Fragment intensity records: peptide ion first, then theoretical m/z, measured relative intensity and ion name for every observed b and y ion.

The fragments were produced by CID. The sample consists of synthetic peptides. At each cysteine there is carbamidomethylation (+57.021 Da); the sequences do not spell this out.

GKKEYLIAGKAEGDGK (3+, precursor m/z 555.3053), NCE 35
186.124 10 [b2]; 204.134 21 [y2]; 314.219 1 [b3];
352.682 2 [y7 2+]; 360.208 2 [b6 2+]; 376.183 5 [y4];
381.193 5 [y8 2+]; 416.712 10 [y9 2+]; 443.261 4 [b4];
452.269 3 [b8 2+]; 473.254 5 [y10 2+]; 505.225 4 [y5];
529.796 5 [y11 2+]; 544.827 9 [b10 2+]; 576.262 17 [y6];
580.345 4 [b11 2+]; 606.325 3 [b5]; 611.327 7 [y12 2+];
644.867 6 [b12 2+]; 673.377 2 [b13 2+]; 675.849 18 [y13 2+];
704.357 6 [y7]; 719.409 9 [b6]; 730.891 75 [b14 2+];
739.896 100 [y14 2+]; 759.402 9 [b15 2+]; 761.379 14 [y8];
832.493 25 [b7]; 903.530 7 [b8]; 945.500 4 [y10];
960.551 3 [b9]

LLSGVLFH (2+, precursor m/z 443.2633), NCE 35
156.077 4 [y1]; 227.175 37 [b2]; 303.145 3 [y2];
314.207 4 [b3]; 330.179 2 [y6 2+]; 371.229 1 [b4];
386.721 2 [y7 2+]; 416.229 9 [y3]; 470.297 5 [b5];
515.298 1 [y4]; 572.319 7 [y5]; 583.381 2 [b6];
659.351 100 [y6]; 730.450 2 [b7]; 772.435 2 [y7]

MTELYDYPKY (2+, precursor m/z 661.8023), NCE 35
233.095 18 [b2]; 310.176 23 [y2]; 362.138 25 [b3];
407.229 70 [y3]; 424.695 1 [y6 2+]; 475.222 28 [b4];
481.237 1 [y7 2+]; 545.758 3 [y8 2+]; 570.292 61 [y4];
571.265 20 [b9 2+]; 596.282 10 [y9 2+]; 638.285 22 [b5];
685.319 50 [y5]; 753.312 42 [b6]; 848.383 100 [y6];
916.376 37 [b7]; 961.467 41 [y7]; 1013.428 23 [b8];
1090.509 62 [y8]; 1141.523 11 [b9]; 1191.557 19 [y9]

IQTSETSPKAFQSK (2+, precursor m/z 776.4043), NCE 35
234.145 6 [y2]; 242.150 19 [b2]; 343.198 12 [b3];
362.203 10 [y3]; 403.232 2 [y7 2+]; 430.230 4 [b4];
446.748 4 [y8 2+]; 497.272 8 [y9 2+]; 509.272 27 [y4];
559.272 10 [b5]; 561.793 4 [y10 2+]; 580.309 35 [y5];
605.309 25 [y11 2+]; 655.833 83 [y12 2+]; 659.836 10 [b12 2+];
660.320 10 [b6]; 703.352 10 [b13 2+]; 708.404 8 [y6];
719.862 52 [y13 2+]; 747.352 15 [b7]; 805.457 88 [y7];
892.489 58 [y8]; 972.500 6 [b9]; 993.536 83 [y9];
1043.537 19 [b10]; 1122.579 27 [y10]; 1190.605 17 [b11];
1209.611 42 [y11]; 1310.659 100 [y12]; 1318.664 21 [b12];
1405.696 10 [b13]

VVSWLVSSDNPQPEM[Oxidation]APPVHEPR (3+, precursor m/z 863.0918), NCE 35
272.172 2 [y2]; 286.176 1 [b3]; 401.214 1 [y3];
416.227 6 [y7 2+]; 451.746 4 [y8 2+]; 472.255 3 [b4];
525.263 2 [y9 2+]; 538.273 3 [y4]; 585.340 13 [b5];
637.342 3 [y5]; 638.311 23 [y11 2+]; 684.408 11 [b6];
702.340 2 [y12 2+]; 734.394 5 [y6]; 750.867 21 [y13 2+];
771.440 8 [b7]; 807.888 17 [y14 2+]; 831.447 16 [y7];
902.484 2 [y8]; 908.918 38 [y16 2+]; 952.434 100 [y17 2+];
973.499 4 [b9]; 1001.968 82 [y18 2+]; 1049.520 5 [y9];
1058.510 36 [y19 2+]; 1087.542 7 [b10]; 1094.031 3 [b20 2+];
1151.550 11 [y20 2+]; 1158.552 3 [b21 2+]; 1178.562 2 [y10];
1184.595 2 [b11]; 1195.066 36 [y21 2+]; 1275.615 3 [y11];
1312.653 4 [b12]

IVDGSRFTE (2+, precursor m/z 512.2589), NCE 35
148.060 1 [y1]; 213.160 27 [b2]; 249.108 3 [y2];
328.187 7 [b3]; 396.177 2 [y3]; 406.183 3 [y7 2+];
438.732 8 [b8 2+]; 455.717 2 [y8 2+]; 472.240 1 [b5];
552.278 2 [y4]; 628.341 3 [b6]; 639.310 3 [y5];
696.331 12 [y6]; 775.410 5 [b7]; 811.358 100 [y7];
876.457 10 [b8]; 910.427 3 [y8]

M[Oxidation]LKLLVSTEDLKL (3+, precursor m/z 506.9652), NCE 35
260.197 8 [y2]; 357.733 31 [b6 2+]; 359.703 15 [y6 2+];
373.281 12 [y3]; 401.249 12 [b7 2+]; 403.219 31 [y7 2+];
451.773 8 [b8 2+]; 452.753 8 [y8 2+]; 488.308 19 [y4];
573.807 12 [b10 2+]; 615.390 19 [b5]; 617.350 23 [y5];
630.349 15 [b11 2+]; 694.397 100 [b12 2+]; 714.458 31 [b6];
718.398 15 [y6]; 801.490 8 [b7]; 805.430 23 [y7]

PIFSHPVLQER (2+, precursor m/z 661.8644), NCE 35
211.144 4 [b2]; 304.162 2 [y2]; 358.213 5 [b3];
371.216 1 [y6 2+]; 432.220 5 [y3]; 439.746 8 [y7 2+];
445.245 5 [b4]; 446.258 1 [b8 2+]; 483.262 2 [y8 2+];
545.304 6 [y4]; 556.796 40 [y9 2+]; 582.303 35 [b5];
613.338 8 [y10 2+]; 644.373 23 [y5]; 679.356 2 [b6];
741.425 100 [y6]; 778.425 3 [b7]; 878.484 21 [y7];
891.509 4 [b8]; 965.516 17 [y8]; 1019.567 2 [b9];
1112.585 16 [y9]; 1148.610 11 [b10]

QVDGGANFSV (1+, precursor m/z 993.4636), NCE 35
457.204 5 [b5]; 466.230 16 [y4]; 528.241 16 [b6];
594.288 5 [y6]; 642.284 37 [b7]; 651.310 26 [y7];
766.337 63 [y8]; 789.353 100 [b8]; 876.385 84 [b9]

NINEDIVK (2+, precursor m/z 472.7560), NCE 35
147.113 1 [y1]; 228.134 21 [b2]; 246.181 2 [y2];
342.177 1 [b3]; 359.265 3 [y3]; 415.735 7 [y7 2+];
603.335 6 [y5]; 699.331 3 [b6]; 717.378 100 [y6];
798.399 3 [b7]

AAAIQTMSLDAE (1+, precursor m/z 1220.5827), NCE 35
455.261 2 [b5]; 534.241 1 [y5]; 556.309 4 [b6];
665.281 7 [y6]; 687.349 22 [b7]; 766.329 19 [y7];
774.381 18 [b8]; 887.466 46 [b9]; 894.387 20 [y8];
1002.492 100 [b10]; 1007.471 8 [y9]; 1073.530 91 [b11];
1078.509 4 [y10]

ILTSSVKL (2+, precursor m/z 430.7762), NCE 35
132.102 4 [y1]; 227.175 41 [b2]; 260.197 3 [y2];
317.692 2 [y6 2+]; 328.223 6 [b3]; 359.265 5 [y3];
365.229 9 [b7 2+]; 374.234 3 [y7 2+]; 415.255 1 [b4];
446.297 3 [y4]; 502.287 2 [b5]; 533.329 8 [y5];
601.356 6 [b6]; 634.377 100 [y6]; 729.451 13 [b7];
747.461 6 [y7]

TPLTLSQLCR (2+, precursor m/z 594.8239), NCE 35
175.119 2 [y1]; 199.108 6 [b2]; 312.192 21 [b3];
335.150 22 [y2]; 388.708 8 [y6 2+]; 413.239 21 [b4];
439.232 1 [y7 2+]; 448.234 24 [y3]; 495.774 10 [y8 2+];
526.324 17 [b5]; 544.300 31 [y9 2+]; 576.292 39 [y4];
613.356 5 [b6]; 663.324 100 [y5]; 741.414 6 [b7];
776.408 67 [y6]; 854.498 14 [b8]; 877.456 70 [y7];
990.540 23 [y8]; 1014.529 6 [b9]

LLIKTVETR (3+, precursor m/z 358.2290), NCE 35
227.175 16 [b2]; 276.167 2 [y2]; 367.214 3 [y6 2+];
405.209 2 [y3]; 423.756 100 [y7 2+]; 480.298 14 [y8 2+];
605.325 4 [y5]